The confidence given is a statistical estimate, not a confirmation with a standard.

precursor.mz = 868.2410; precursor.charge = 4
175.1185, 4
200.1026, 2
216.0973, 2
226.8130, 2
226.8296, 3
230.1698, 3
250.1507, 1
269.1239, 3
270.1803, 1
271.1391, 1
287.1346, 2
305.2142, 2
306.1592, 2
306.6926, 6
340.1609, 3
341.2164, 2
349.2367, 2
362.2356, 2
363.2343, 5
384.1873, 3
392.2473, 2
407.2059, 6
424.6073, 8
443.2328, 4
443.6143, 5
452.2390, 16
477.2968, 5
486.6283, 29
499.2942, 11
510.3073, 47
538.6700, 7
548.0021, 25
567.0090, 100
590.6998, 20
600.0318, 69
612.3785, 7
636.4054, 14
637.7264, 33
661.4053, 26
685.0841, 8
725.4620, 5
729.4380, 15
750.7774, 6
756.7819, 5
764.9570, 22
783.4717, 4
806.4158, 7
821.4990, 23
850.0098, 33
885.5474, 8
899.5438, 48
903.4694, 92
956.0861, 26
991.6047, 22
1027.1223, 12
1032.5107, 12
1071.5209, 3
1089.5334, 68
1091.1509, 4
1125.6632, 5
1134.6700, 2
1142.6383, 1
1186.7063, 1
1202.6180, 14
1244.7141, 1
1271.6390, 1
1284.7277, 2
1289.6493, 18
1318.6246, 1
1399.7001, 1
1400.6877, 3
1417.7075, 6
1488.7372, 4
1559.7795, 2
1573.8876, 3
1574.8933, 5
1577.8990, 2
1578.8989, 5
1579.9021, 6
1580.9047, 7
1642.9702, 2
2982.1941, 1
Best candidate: [TMTpro]-GHIINK[TMTpro]GEAIGVIAAQSIGEPGTQLTMR, probability 99%
Modified residues: a TMTpro tag on the N-terminus and a TMTpro tag on K6
Molecular formula: C139[13C]14H259N39[15N]4O45S
Precursor mass error: -0.7 ppm
Backbone bonds with an ion: 23 of 27
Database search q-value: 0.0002
Precursor neutral mass: 3468.935 Da
What each peak is: 175.1185: y1 | 200.1026: AQ internal | 216.0973: QS internal | 250.1507: b2^2 | 269.1239: AQS-18 internal | 270.1803: IGV internal | 271.1391: AAQ internal | 287.1346: AQS internal | 305.2142: intact tag | 306.1592: y2 | 306.6926: b3^2 | 341.2164: IIN internal | 362.2356: b1 | 363.2343: b4^2 | 384.1873: PGTQ internal | 407.2059: y3 | 424.6073: b6^3 | 443.2328: y8-18^2 | 443.6143: b7^3 | 452.2390: y8^2 | 486.6283: b8^3 | 499.2942: b2 | 510.3073: b9^3 | 548.0021: b10^3 | 567.0090: b11^3 | 600.0318: b12^3 | 612.3785: b3 | 636.4054: b6^2 | 637.7264: b13^3 | 661.4053: b14^3 | 685.0841: b15^3 | 725.4620: b4 | 729.4380: b8^2 | 756.7819: b17^3 | 764.9570: b9^2 | 806.4158: y7 | 821.4990: b10^2 | 850.0098: b11^2 | 899.5438: b12^2 | 903.4694: y8 | 956.0861: b13^2 | 991.6047: b14^2 | 1027.1223: b15^2 | 1032.5107: y9 | 1071.5209: y10-18 | 1089.5334: y10 | 1091.1509: b16^2 | 1125.6632: b17-18^2 | 1134.6700: b17^2 | 1202.6180: y11 | 1271.6390: y12-18 | 1289.6493: y12 | 1399.7001: y13-18 | 1400.6877: y13-17 | 1417.7075: y13 | 1488.7372: y14 | 1559.7795: y15 | 1573.8876: b26-18^2

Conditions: The sample was digested using trypsin. Instrument used: Orbitrap Fusion Lumos.